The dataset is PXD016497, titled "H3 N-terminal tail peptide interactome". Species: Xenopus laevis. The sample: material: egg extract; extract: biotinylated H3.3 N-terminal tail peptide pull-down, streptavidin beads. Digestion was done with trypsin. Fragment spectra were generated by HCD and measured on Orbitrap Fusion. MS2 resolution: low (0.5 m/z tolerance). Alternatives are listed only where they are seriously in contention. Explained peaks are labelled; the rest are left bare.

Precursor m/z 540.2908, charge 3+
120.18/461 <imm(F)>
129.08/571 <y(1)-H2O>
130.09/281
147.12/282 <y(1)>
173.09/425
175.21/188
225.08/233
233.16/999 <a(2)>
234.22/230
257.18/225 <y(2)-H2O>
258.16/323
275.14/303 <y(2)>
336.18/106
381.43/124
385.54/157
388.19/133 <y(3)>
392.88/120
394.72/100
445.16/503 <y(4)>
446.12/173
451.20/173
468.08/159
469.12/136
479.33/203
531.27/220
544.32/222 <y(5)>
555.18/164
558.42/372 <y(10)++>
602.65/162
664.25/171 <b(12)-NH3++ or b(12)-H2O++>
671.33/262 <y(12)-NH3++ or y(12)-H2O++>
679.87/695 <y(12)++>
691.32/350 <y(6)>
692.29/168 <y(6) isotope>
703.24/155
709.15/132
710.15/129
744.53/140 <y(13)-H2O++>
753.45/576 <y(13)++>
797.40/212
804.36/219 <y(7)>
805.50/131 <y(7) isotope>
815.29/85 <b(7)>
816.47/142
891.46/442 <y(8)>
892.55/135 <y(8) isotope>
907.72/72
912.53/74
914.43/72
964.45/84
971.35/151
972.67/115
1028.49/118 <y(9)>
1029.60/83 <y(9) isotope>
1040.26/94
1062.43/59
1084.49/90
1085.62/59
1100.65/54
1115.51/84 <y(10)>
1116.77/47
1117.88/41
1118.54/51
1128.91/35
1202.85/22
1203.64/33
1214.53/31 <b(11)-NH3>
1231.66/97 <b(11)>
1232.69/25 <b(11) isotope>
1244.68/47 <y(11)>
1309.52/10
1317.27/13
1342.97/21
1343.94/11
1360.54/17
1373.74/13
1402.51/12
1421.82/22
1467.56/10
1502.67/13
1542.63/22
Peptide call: LFNESHSIFVGLQK (high)
Molecular formula: C75H115N19O21
Calculated monoisotopic mass: 1617.8515 Da
Precursor mass error: -0.6 ppm
Cleavages seen: 13 of 13
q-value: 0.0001
Precursor neutral mass: 1617.851 Da